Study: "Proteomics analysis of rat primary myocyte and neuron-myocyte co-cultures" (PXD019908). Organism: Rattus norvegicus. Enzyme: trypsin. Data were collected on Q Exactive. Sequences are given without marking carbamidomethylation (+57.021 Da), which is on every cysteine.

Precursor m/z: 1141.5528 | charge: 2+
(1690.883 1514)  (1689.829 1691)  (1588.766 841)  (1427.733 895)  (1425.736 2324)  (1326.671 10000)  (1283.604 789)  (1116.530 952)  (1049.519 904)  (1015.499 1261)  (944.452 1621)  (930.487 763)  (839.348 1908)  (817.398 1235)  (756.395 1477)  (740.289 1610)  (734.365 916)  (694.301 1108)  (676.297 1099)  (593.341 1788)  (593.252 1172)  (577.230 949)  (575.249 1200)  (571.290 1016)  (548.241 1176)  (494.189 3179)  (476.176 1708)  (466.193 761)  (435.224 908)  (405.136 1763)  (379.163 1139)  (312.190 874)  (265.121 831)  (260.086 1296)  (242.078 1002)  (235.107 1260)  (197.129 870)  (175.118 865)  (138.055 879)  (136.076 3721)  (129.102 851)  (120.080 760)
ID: DGSYAVTYVPLTAGMYTLTMK
Probability correct: 99%
Runners-up: n/a
Modifications: none | Formula: C103H160N22O32S2 | Monoisotopic mass: 2281.1010 Da | Error: -4.4 ppm | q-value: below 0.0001 | Protein match: Filamin B (Flnb, A0A0G2JXT8) | Residues: 1187-1207 | Organism: Rattus norvegicus | Precursor neutral mass: 2281.091 Da
Fragment matches: 129.102 is y1-18 | 136.076 is imm Y | 197.129 is int. VP | 235.107 is int. YA | 242.078 is b3-18 | 260.086 is b3 | 312.190 is int. PLT | 405.136 is b4-18 | 435.224 is int. YAVT | 466.193 is a5 | 476.176 is b5-18 | 494.189 is b5 | 571.290 is int. PLTAGM | 575.249 is b6-18 | 593.252 is b6 | 593.341 is y5 | 676.297 is b7-18 | 694.301 is b7 | 756.395 is y6 | 839.348 is b8-18 | 930.487 is y17^2 | 944.452 is y8 | 1015.499 is y9 | 1116.530 is y10 | 1326.671 is y12 | 1425.736 is y13 | 1689.829 is y15